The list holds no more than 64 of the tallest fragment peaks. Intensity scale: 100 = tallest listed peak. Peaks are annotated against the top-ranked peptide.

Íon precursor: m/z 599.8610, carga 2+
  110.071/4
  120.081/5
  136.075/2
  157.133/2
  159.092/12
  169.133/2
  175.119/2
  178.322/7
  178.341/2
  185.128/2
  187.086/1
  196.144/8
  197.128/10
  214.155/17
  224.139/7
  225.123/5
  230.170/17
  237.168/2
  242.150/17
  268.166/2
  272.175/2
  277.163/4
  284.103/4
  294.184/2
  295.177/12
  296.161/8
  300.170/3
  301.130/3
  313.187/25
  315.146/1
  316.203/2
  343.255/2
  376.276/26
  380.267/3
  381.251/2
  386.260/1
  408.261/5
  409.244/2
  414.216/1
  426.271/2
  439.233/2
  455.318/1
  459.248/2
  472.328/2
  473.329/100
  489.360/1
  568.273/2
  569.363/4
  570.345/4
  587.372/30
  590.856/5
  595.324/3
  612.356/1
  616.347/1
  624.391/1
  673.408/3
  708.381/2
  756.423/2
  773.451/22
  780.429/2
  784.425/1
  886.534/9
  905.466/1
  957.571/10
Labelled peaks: 376.276 y1 +K[+229.1629], 473.329 y2 +P, 587.372 y3 +N, 773.451 y4 +W, 886.534 y5 +L, 957.571 y6 +A, 242.150 b2 +QL, 313.187 b3 +A, 426.271 b4 +L, 612.356 b5 +W, 455.318 y2-H2O, 569.363 y3-H2O, 570.345 y3-NH3, 756.423 y4-NH3, 224.139 b2-H2O, 225.123 b2-NH3, 295.177 b3-H2O, 296.161 b3-NH3, 408.261 b4-H2O, 409.244 b4-NH3, 595.324 b5-NH3, 708.381 b6-H2O, 214.155 a2, 590.856 prec-H2O++, 157.133 int(LA-CO), 185.128 int(LA), 272.175 int(LW-CO), 300.170 int(LW), 301.130 int(WN), 414.216 int(LWN), 159.092 Imm-W, 230.170 tag ion
Assignment: QLALWNPK[+229.1629]
Chance of being right: 99%
Calculated mass: 1197.7073 Da | Share of listed intensity explained: 81% | Backbone bonds with an ion: 6 of 7 | Source protein: Coronin-1C (CORO1C, Q9ULV4) | Position in protein: 244-251 | Taxon: Homo sapiens | Precursor neutral mass: 1197.707 Da

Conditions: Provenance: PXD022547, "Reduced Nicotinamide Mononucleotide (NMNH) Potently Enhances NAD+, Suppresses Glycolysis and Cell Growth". Sample origin: Homo sapiens. Experimental condition: material: cultured cells. Proteins were proteolysed with trypsin. Instrument used: Orbitrap Fusion Lumos. Fragmentation used: HCD.